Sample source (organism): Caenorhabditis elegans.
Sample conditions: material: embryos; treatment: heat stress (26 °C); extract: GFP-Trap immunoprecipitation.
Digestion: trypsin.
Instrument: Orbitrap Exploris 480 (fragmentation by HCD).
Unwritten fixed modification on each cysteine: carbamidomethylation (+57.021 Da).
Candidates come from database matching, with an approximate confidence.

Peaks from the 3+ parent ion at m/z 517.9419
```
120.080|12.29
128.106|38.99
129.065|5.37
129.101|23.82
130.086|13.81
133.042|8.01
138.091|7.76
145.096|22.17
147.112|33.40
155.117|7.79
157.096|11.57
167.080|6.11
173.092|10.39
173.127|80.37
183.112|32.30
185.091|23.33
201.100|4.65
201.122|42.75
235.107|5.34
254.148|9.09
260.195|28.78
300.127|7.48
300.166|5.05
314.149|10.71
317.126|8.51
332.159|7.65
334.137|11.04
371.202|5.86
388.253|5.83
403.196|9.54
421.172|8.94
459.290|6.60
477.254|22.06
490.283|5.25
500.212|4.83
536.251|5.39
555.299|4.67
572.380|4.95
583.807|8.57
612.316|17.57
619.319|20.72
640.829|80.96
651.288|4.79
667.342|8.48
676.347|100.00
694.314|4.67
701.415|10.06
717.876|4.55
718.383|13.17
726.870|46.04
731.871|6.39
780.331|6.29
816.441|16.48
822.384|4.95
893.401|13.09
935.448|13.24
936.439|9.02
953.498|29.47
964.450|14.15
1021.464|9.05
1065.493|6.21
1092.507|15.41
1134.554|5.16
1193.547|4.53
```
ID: VTAGGGGVHDELAQLK
Confidence in the match: confident
Chemical formula: C66H110N20O23
Monoisotopic mass: 1550.8053 Da
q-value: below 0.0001
Source protein: LIM zinc-binding domain-containing protein (tag-273, O18221)
Position in protein: 2-17
Residues the ladder does not order: G7-V8, E11-L12
Marked peaks:
m/z 129.065: int AG
m/z 129.101: y1-H2O
m/z 130.086: y1-NH3
m/z 145.096: int TA-CO
m/z 147.112: y1
m/z 157.096: int GV
m/z 173.092: int TA
m/z 173.127: a2
m/z 183.112: b2-H2O
m/z 201.122: b2
m/z 254.148: b3-H2O
m/z 260.195: y2
m/z 388.253: y3
m/z 459.290: y4
m/z 477.254: y8++
m/z 555.299: y10++
m/z 583.807: y11++
m/z 612.316: y12++
m/z 640.829: y13++
m/z 667.342: y14-H2O++
m/z 676.347: y14++
m/z 701.415: y6
m/z 726.870: y15++
m/z 816.441: y7
m/z 953.498: y8